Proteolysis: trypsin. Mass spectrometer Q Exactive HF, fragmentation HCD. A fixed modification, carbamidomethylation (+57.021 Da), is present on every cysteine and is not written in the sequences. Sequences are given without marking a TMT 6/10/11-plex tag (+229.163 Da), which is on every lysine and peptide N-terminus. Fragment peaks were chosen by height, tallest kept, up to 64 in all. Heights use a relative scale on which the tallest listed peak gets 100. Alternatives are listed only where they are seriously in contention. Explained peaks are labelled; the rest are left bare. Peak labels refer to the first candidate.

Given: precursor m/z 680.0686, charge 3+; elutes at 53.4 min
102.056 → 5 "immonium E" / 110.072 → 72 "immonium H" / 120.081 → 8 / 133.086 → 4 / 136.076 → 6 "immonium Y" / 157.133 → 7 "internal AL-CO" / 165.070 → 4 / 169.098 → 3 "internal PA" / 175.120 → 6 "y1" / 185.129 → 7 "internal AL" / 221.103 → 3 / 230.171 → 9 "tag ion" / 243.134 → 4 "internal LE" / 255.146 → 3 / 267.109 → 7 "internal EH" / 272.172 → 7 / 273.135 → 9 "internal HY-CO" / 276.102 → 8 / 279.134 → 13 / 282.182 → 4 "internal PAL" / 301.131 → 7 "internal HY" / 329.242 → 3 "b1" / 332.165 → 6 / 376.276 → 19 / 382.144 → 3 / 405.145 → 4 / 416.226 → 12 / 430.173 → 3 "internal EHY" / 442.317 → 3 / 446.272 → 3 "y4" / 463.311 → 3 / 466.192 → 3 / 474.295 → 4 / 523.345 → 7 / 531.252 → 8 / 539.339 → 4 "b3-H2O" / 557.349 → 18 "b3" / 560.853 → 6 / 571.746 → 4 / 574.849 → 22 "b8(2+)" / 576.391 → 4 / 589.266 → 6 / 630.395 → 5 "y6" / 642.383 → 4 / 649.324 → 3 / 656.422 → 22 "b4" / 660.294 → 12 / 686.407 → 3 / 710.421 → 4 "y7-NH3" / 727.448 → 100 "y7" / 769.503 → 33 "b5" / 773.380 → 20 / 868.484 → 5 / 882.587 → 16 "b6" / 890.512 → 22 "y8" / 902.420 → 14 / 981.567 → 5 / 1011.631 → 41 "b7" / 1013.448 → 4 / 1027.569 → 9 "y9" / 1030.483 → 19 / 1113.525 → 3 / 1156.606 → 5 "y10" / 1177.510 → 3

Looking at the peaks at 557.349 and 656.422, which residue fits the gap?
It works out to 99.073, which fits valine (V) (residue mass 99.068).

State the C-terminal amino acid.
R, that is, arginine.

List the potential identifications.
VLDVLLEHYPALITGR, probability 99%

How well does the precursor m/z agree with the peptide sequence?
Theoretical m/z 680.0681; mass error +0.7 ppm.

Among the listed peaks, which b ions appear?
b1, b3, b4, b5, b6, b7 and b8.